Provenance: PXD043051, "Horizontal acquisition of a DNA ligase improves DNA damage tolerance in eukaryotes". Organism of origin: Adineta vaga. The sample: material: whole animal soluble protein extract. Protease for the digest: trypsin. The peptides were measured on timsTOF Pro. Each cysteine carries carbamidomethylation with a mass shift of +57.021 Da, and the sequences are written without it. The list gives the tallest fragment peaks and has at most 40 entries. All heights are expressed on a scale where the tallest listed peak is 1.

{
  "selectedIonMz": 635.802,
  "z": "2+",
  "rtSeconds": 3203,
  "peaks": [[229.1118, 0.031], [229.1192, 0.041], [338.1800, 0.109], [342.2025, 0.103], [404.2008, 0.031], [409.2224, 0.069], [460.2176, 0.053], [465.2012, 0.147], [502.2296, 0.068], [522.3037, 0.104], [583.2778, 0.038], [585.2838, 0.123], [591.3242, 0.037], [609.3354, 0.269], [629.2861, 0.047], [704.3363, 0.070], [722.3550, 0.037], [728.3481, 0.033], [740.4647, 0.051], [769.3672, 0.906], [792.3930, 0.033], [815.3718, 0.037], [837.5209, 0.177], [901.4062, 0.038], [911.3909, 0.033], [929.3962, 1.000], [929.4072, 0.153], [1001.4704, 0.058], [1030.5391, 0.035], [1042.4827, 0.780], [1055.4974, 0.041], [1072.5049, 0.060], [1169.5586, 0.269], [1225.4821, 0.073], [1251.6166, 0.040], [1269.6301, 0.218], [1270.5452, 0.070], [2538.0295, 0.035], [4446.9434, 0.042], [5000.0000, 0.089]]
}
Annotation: y2 +YR (338.1800) | y3 +A (409.2224) | y4 +L (522.3037) | y5 +S (609.3354) | y6 +C (769.3672) | y7 +C (929.3962) | y7++ (465.2012) | y8 +L (1042.4827) | b2 +DI (229.1192) | b3 +L (342.2025) | b4 +C (502.2296) | y5-H2O (591.3242) | y7-H2O (911.3909)
Leading candidate: DILCCSLAYR
Estimated confidence: 0.99
Modifications: only the fixed ones; Calculated monoisotopic mass: 1269.5846 Da; Share of listed intensity explained: 65%; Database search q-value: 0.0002; Order not shown by the fragments: D1-I2, Y9-R10